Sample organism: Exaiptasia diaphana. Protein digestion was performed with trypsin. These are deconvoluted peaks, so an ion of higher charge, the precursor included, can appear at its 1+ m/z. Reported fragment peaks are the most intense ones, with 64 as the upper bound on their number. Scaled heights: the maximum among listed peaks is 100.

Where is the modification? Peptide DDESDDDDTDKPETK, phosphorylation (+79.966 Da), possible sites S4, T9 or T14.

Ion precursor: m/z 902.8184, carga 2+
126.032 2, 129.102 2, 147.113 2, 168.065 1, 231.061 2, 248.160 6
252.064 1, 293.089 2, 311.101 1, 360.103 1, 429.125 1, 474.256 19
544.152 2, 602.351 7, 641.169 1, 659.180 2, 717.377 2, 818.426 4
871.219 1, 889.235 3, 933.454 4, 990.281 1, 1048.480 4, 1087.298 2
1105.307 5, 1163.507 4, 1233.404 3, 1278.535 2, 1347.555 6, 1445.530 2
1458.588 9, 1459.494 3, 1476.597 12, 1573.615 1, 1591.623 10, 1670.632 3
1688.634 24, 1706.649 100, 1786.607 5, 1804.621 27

There is a fit between y_7 at 818.426, y_8 at 933.454 and y_9 at 1048.480 and S4, and none between y_7 at 818.426, y_8 at 933.454 and y_9 at 1048.480 and T9. On the basis of y_2 at 248.160, y_4 at 474.256 and y_5 at 602.351, the site that fits is S4, not T14. The location is S4: DDES(+79.97)DDDDTDKPETK.

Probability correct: 0.99
Peak identities: 129.102 y_1-H2O | 147.113 y_1 | 231.061 b_2 | 248.160 y_2 | 360.103 b_3 | 429.125 b_4-H3PO4 | 474.256 y_4 | 544.152 b_5-H3PO4 | 602.351 y_5 | 659.180 b_6-H3PO4 | 717.377 y_6 | 818.426 y_7 | 889.235 b_8-H3PO4 | 933.454 y_8 | 990.281 b_9-H3PO4 | 1048.480 y_9 | 1105.307 b_10-H3PO4 | 1163.507 y_10 | 1233.404 b_11-H3PO4 | 1278.535 y_11 | 1347.555 y_12-H3PO4 | 1445.530 y_12 | 1459.494 b_13-H3PO4 | 1476.597 y_13-H3PO4 | 1591.623 y_14-H3PO4 | 1804.621 parent